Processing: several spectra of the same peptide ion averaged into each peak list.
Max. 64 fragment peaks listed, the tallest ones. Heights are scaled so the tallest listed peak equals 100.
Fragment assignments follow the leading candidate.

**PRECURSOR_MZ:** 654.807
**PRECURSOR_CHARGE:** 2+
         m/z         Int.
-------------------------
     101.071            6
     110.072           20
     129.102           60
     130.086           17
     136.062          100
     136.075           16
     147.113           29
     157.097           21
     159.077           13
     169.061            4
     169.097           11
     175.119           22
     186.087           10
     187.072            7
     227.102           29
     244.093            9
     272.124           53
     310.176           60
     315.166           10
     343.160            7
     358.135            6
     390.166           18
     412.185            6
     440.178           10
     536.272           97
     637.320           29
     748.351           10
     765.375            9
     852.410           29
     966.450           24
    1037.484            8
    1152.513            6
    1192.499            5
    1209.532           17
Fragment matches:
mz,ion
536.272,y4
129.102,a2
310.176,y2
272.124,b3
637.320,y5
227.102,int PE
852.410,y7
147.113,y1
966.450,y8
157.097,b2
390.166,int PEY
1209.532,y11
130.086,y1-NH3
136.075,immonium Y
159.077,int DA-CO
315.166,a4
186.087,int AN
748.351,y6-NH3
440.178,b5-NH3
765.375,y6
244.093,int GDA
1037.484,y9
187.072,int DA
343.160,b4
101.071,immonium Q
1152.513,y10
358.135,int GDAN
1192.499,y11-NH3
Rank 1: VGDANSQTPEYK, firm, 99%
Modified residues: none | Matched intensity: 79% | Backbone bonds with an ion: 10 of 11 | Protein: Formate dehydrogenase, nitrate-inducible, major subunit (fdnG, P24183)

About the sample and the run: The specimen is from Escherichia coli. The spectra were recorded with HCD fragmentation.